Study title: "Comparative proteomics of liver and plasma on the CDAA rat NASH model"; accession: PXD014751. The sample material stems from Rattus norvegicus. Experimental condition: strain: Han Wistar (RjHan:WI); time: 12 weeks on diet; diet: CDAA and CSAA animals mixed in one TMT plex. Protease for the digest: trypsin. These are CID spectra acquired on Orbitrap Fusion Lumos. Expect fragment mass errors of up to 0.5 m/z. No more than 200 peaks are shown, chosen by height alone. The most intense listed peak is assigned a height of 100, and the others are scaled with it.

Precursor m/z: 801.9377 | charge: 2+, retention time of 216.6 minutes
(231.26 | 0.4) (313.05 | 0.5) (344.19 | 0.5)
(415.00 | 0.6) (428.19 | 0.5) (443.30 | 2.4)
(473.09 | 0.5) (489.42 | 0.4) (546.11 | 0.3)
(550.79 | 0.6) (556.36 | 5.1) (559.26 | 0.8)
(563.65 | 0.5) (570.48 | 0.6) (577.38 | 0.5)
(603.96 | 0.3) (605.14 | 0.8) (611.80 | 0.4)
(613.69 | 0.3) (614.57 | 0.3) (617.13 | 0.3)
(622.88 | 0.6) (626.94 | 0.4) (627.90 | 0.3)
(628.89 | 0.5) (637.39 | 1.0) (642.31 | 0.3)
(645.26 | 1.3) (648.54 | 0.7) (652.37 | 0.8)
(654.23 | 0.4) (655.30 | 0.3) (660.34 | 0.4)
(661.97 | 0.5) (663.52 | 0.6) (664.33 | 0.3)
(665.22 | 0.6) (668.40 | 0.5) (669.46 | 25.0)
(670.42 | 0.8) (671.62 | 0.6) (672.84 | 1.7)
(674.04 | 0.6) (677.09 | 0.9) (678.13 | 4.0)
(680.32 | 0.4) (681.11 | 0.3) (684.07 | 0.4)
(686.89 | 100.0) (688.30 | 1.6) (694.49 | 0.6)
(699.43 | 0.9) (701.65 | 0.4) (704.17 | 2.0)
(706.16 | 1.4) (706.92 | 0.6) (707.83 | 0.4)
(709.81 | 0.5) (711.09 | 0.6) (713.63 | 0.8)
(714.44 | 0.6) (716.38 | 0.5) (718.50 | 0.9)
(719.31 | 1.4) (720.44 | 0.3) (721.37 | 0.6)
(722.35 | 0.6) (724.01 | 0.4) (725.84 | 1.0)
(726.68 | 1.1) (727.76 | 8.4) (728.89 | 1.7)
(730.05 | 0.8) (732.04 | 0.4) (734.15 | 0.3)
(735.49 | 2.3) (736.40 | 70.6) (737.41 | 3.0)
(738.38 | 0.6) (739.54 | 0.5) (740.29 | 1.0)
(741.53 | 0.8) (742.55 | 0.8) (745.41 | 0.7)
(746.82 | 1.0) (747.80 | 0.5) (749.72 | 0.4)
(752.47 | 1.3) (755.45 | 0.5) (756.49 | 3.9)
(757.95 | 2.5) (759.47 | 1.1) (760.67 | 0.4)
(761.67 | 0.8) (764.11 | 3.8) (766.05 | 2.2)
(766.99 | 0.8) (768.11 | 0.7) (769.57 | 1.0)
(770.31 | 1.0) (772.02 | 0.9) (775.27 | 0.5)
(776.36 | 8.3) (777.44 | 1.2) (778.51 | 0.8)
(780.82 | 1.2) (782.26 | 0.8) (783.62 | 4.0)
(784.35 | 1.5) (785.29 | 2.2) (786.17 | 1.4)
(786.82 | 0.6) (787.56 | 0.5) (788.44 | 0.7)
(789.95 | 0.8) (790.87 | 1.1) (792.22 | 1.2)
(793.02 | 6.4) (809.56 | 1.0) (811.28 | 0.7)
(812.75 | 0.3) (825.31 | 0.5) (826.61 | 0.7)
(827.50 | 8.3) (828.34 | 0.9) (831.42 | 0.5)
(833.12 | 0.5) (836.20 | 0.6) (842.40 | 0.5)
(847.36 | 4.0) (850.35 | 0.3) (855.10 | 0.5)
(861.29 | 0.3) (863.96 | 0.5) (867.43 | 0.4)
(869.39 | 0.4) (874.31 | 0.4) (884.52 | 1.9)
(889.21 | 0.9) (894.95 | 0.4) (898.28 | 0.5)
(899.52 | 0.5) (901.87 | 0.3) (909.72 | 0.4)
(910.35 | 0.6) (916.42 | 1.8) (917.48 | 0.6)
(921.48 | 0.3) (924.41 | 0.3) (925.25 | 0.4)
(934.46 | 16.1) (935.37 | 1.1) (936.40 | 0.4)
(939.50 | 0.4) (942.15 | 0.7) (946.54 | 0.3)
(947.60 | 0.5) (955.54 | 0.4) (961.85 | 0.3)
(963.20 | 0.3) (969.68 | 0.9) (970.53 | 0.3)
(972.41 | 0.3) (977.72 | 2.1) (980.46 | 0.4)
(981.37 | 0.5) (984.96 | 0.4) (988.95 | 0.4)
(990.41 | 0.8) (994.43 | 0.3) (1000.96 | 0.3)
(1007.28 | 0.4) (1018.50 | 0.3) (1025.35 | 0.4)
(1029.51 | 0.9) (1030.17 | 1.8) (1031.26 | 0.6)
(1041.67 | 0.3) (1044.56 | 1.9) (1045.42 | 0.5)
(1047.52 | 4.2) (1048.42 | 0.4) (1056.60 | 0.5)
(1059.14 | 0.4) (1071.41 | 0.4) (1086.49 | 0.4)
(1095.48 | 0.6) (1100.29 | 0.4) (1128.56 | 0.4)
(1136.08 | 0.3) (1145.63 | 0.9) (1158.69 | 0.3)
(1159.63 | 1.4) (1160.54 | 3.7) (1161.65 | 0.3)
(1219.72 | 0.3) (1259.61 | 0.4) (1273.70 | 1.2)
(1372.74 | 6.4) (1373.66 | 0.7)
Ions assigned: {"443.30": "b2", "556.36": "b3", "669.46": "b4", "670.42": "b4 isotope", "756.49": "b5", "776.36": "y7", "777.44": "y7 isotope", "793.02": "precursor-H2O++", "827.50": "b6", "828.34": "b6 isotope", "847.36": "y8", "934.46": "y9", "935.37": "y9 isotope", "1047.52": "y10", "1048.42": "y10 isotope", "1160.54": "y11", "1161.65": "y11 isotope", "1372.74": "b11", "1373.66": "b11 isotope"}
Suggested sequence: (tmt)-NVLLSAGC(cam)DNVVL (0.99)
Precursor mass error: -2.6 ppm | Intensity explained: 24% | Bonds covered: 6 of 12 | Protein match: Coronin-1B (Coro1b, O89046) | Protein's organism: Rattus norvegicus